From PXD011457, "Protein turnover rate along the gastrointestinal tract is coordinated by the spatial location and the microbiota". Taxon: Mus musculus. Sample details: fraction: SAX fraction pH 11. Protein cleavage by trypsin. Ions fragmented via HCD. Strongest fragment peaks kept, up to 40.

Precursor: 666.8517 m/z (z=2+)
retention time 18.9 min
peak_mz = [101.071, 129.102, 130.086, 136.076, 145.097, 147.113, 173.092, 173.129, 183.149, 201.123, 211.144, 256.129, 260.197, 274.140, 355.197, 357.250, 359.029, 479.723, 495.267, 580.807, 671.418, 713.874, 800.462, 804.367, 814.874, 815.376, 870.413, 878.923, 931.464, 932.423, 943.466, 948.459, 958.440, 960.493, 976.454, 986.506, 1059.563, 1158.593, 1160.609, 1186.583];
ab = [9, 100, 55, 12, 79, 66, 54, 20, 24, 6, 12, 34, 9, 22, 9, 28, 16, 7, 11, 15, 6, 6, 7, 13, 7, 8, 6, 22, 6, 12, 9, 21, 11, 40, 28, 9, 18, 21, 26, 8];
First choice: TATVC[Carbamidomethyl]ERGTPIK
Reliability: 99%
Modifications: carbamidomethylation on C5; Molecular formula: C55H97N17O19S; Error: +1.6 ppm; Share of listed intensity explained: 84%; Order taken from the database: T1-A2, R7-T9
Ion assignments:
129.102: y1-H2O
145.097: a2
147.113: y1
130.086: y1-NH3
173.092: b2
960.493: y8
256.129: b3-H2O
976.454: b9
357.250: y3
1160.609: y10
183.149: int. PI-CO
274.140: b3
948.459: a9
1158.593: a11
173.129: int. TV-CO
1059.563: y9
580.807: y10++
211.144: int. PI
958.440: b9-H2O
355.197: b4-H2O
260.197: y2
943.466: y8-NH3
1186.583: b11
800.462: y7
479.723: b9-H2O++
201.123: int. TV
671.418: y6